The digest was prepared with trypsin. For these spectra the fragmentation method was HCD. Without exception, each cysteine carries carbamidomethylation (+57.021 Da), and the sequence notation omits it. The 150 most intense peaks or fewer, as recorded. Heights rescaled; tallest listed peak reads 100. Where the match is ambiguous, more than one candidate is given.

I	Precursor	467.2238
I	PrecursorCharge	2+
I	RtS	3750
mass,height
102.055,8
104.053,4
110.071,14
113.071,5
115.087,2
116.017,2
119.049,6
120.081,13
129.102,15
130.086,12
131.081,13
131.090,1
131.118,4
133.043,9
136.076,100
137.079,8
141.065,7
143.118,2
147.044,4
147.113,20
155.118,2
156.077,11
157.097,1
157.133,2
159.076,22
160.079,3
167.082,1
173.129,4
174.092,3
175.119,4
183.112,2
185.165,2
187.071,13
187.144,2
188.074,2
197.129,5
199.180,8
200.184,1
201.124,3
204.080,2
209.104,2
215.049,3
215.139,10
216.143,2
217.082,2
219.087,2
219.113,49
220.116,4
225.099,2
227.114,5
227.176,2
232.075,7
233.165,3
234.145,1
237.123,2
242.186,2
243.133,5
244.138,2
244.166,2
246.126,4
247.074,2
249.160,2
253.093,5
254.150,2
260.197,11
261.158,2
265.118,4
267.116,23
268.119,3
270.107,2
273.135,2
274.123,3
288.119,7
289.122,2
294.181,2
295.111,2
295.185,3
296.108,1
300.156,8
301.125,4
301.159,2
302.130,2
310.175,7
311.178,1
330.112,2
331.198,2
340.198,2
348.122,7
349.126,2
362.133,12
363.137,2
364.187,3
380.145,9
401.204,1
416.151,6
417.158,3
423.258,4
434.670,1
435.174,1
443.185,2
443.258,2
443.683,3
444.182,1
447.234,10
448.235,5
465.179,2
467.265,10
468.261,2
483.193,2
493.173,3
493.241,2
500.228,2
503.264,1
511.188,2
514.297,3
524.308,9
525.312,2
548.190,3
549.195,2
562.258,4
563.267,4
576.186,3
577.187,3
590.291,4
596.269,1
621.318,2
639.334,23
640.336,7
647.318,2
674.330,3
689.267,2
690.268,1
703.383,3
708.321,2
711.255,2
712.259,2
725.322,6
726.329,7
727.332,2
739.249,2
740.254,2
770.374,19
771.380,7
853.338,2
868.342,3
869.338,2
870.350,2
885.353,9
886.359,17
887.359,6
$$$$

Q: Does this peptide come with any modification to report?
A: No, nothing to report.

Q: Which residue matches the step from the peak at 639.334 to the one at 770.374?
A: The gap is 131.040, which matches methionine (M), residue mass 131.040.

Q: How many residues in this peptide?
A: Number of residues: 7.

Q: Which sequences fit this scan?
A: YMDTYLK (very high, 99%)

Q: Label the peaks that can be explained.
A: 147.113 = y1 | 260.197 = y2 | 423.258 = y3 | 524.308 = y4 | 639.334 = y5 | 770.374 = y6 | 295.111 = b2 | 511.188 = b4 | 129.102 = y1-18 | 130.086 = y1-17 | 242.186 = y2-18 | 621.318 = y5-18 | 493.173 = b4-18 | 267.116 = a2 | 483.193 = a4 | 330.112 = int(MDT-18) | 348.122 = int(MDT) | 362.133 = int(DTY-18) | 380.145 = int(DTY) | 104.053 = imm M | 136.076 = imm Y | 131.090 = y1-17 13C | 137.079 = imm Y 13C | 268.119 = a2 13C | 349.126 = int(MDT) 13C | 363.137 = int(DTY-18) 13C | 525.312 = y4 13C | 640.336 = y5 13C | 771.380 = y6 13C

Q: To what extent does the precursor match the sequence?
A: The computed m/z is 467.2230; the error is therefore +1.8 ppm.

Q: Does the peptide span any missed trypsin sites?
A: None.